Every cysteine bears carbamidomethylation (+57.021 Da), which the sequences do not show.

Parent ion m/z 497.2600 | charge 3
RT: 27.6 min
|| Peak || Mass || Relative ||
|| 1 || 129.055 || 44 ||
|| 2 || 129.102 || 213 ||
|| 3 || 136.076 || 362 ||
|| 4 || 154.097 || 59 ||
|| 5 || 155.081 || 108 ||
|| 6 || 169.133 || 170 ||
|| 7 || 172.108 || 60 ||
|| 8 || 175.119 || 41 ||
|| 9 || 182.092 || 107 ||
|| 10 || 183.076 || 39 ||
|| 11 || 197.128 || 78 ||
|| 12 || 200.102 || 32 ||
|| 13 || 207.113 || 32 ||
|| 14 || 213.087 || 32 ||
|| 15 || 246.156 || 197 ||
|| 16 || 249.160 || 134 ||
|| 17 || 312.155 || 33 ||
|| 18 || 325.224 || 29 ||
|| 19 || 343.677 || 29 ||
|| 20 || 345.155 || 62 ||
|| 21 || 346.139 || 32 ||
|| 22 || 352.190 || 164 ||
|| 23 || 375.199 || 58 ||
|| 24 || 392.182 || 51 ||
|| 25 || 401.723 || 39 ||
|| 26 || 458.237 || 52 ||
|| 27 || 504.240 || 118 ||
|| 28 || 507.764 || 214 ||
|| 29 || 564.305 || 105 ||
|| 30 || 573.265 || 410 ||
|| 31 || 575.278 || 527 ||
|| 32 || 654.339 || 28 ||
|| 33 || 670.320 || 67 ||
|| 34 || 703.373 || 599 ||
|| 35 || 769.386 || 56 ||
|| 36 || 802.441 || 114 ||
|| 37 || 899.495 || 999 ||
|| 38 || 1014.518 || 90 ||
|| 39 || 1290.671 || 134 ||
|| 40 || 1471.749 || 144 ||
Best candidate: QAYIDPVKAEEAR, firm
Calculated mass: 1488.7573 Da
Precursor error: +0.6 ppm
Intensity explained: 87%
Bond coverage: 11 of 12
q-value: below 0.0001
Protein: STI1 domain-containing protein (SMACR_01394, A0A8S8ZUE7)
Neutral mass: 1488.758 Da
Peak identities:
175.119,y1
246.156,y2
375.199,y3
504.240,y4
575.278,y5
703.373,y6
352.190,y6²⁺
802.441,y7
401.723,y7²⁺
899.495,y8
1014.518,y9
507.764,y9²⁺
564.305,y10²⁺
1290.671,y11
200.102,b2
343.677,y6-NH3²⁺
182.092,b2-H2O
183.076,b2-NH3
345.155,b3-H2O
346.139,b3-NH3
458.237,b4-H2O
573.265,b5-H2O
670.320,b6-H2O
769.386,b7-H2O
172.108,a2
169.133,internal-PV-CO
197.128,internal-PV
213.087,internal-DP
312.155,internal-DPV
325.224,internal-PVK
392.182,internal-YID
136.076,immonium Y

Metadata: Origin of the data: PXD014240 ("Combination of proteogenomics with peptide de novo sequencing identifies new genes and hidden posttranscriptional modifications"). The sample is from Sordaria macrospora. Conditions of this sample: strain: R19027 (wild type); genotype: wild type; genome: PRJNA391581; material: mycelium; time: 7 days; medium: BMM liquid medium; method: trypsin digestion, pH 8. Proteolytic enzyme: trypsin.